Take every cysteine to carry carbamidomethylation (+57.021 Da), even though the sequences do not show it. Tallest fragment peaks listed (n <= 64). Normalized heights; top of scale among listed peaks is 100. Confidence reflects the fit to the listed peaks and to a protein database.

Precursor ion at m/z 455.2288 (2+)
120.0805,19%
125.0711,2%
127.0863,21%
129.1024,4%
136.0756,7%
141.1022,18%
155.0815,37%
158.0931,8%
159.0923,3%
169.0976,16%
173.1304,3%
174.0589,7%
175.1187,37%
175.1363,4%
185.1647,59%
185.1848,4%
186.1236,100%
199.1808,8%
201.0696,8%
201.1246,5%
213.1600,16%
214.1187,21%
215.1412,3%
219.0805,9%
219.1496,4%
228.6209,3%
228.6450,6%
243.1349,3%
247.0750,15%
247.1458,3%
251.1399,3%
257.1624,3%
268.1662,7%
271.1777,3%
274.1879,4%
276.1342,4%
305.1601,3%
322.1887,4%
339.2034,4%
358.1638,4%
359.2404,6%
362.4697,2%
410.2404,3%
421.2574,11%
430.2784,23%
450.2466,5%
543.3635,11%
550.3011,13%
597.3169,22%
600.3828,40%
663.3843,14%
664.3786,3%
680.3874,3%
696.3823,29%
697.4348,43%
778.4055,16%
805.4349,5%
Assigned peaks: y1 at 175.1187 | y2 at 274.1879 | y3 at 421.2574 | y4 at 550.3011 | y5 at 663.3843 | y6 at 778.4055 | b2 at 247.0750 | y1-NH3 at 158.0931 | y2-NH3 at 257.1624 | a2 at 219.0805 | internal-DIE at 358.1638 | immonium F at 120.0805
ID: MDIEFVR
Estimated confidence: 99%
Other contenders: -
Mods: none | Elemental formula: C40H64N10O12S | Mass error: +0.5 ppm | Cleavages seen: 6 of 6 | Neutral mass: 908.443 Da

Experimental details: Digestion protease: trypsin. Run on Q Exactive HF, fragmented with HCD.